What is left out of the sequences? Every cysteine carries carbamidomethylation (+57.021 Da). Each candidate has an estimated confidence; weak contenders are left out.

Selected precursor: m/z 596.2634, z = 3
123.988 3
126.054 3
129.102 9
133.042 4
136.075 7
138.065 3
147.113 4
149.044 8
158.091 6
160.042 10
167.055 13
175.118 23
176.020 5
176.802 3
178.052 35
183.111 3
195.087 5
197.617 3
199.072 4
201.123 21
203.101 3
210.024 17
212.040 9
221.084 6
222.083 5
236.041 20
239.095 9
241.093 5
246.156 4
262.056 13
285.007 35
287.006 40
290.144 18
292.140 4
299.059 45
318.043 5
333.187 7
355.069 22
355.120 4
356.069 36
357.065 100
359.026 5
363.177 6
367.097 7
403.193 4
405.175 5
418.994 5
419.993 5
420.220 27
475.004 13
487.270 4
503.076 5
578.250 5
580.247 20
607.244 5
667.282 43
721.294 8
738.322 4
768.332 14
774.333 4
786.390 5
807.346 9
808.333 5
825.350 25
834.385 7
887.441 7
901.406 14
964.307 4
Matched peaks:
175.118,y1 +R
246.156,y2 +A
333.187,y3 +S
420.220,y4 +S
580.247,y5 +C
667.282,y6 +S
768.332,y7 +T
825.350,y8 +G
158.091,y1-NH3
403.193,y4-NH3
807.346,y8-H2O
292.140,int. PGH
363.177,int. PGHA
607.244,int. PGHAED
133.042,imm. C(cam)
Rank 1: LPGHAEDNQGTSCSSAR
How sure: 0.99
Modified residues: only the fixed ones
Chemical formula: C69H111N25O29S
Calculated mass: 1785.7700 Da
Explained intensity: 24%
Bonds covered: 8 of 16
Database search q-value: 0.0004
Source protein: Predicted gene, 60204 (Gm60204, A0ABJ3HP68)
Position in protein: 684-700
Order not fixed by the main ion series: L1-Q9

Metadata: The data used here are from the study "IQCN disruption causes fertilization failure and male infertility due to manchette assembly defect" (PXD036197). The material is from Mus musculus. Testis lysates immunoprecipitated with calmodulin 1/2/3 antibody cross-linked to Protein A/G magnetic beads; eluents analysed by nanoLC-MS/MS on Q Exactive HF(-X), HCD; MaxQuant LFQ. The sample: strain: C57BL/6J; material: testis; time: 8 weeks of age; extract: calmodulin immunoprecipitation eluate. Digestion protease: trypsin. MS used: Q Exactive HF. Note that fragments of known charge are reported as if singly charged.